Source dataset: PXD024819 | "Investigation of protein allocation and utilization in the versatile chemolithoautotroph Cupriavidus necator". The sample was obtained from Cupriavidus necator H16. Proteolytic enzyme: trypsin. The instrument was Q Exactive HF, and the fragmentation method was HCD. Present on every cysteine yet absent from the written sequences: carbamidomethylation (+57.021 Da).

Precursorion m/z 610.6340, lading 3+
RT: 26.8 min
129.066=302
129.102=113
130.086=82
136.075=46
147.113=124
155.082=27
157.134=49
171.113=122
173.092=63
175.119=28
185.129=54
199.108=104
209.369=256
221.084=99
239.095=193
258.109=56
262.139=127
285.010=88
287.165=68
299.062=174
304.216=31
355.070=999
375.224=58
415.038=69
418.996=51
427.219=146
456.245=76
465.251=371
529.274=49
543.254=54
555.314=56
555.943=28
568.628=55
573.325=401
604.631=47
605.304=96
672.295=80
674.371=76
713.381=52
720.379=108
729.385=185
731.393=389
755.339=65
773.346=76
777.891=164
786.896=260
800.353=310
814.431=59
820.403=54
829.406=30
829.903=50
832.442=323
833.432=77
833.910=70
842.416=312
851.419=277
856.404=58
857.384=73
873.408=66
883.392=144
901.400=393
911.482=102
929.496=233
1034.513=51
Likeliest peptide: GAEDGRVDTPTGTPTLDK
Probability: 0.99
PTMs: none | Elemental formula: C75H124N22O31 | Calculated mass: 1828.8803 Da | Intensity explained: 64% | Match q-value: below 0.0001 | Protein match: ATP-dependent Clp protease ATP-binding subunit (clpC2, Q0K1F3) | Residues: 232-249 | Species: Cupriavidus necator | Observed mass: 1828.880 Da | Order taken from the database: G1-A2, G5-D8, P14-T15
Assignments: 129.07 (b2), 129.10 (y1-H2O), 130.09 (y1-NH3), 147.11 (y1), 171.11 (TP-CO internal), 199.11 (TP internal), 258.11 (b3), 262.14 (y2), 287.17 (y5++), 375.22 (y3), 427.22 (PTLD internal), 456.25 (y9-H2O++), 465.25 (y9++), 555.31 (y5-H2O), 573.33 (y5), 604.63 (prec-H2O+++), 674.37 (y6), 713.38 (y7-H2O), 720.38 (y14-H2O++), 729.39 (y14++), 731.39 (y7), 777.89 (y15-H2O++), 786.90 (y15++), 800.35 (b8), 814.43 (y8-H2O), 832.44 (y8), 842.42 (y16-H2O++), 851.42 (y16++), 873.41 (a9), 883.39 (b9-H2O), 901.40 (b9), 911.48 (y9-H2O), 929.50 (y9)